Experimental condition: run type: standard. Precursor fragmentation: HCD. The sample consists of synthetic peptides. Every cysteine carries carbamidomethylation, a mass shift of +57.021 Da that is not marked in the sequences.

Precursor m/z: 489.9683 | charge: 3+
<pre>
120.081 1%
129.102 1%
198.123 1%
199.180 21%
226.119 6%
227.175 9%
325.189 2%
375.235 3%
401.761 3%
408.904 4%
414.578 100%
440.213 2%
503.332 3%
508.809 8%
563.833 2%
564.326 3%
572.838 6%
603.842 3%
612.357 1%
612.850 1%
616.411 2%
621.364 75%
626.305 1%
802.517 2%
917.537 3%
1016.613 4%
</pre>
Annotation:
414.58	y11+++
621.36	y11++
199.18	a2
227.18	b2
508.81	y9++
572.84	y10++
226.12	int(PQ)
1016.61	y9
917.54	y8
401.76	y7++
375.24	y3
503.33	y4
564.33	y10-NH3++
440.21	int(PQVD)
563.83	y10-H2O++
616.41	y5
325.19	int(PQV)
802.52	y7
612.85	y11-NH3++
198.12	int(PQ-CO)
612.36	y11-H2O++
Likeliest peptide: LLPQVDSVLKSLR 99%
Mods: none
Error: +0.7 ppm
Matched intensity: 96%
Bond coverage: 8 of 12
Measured neutral mass: 1466.883 Da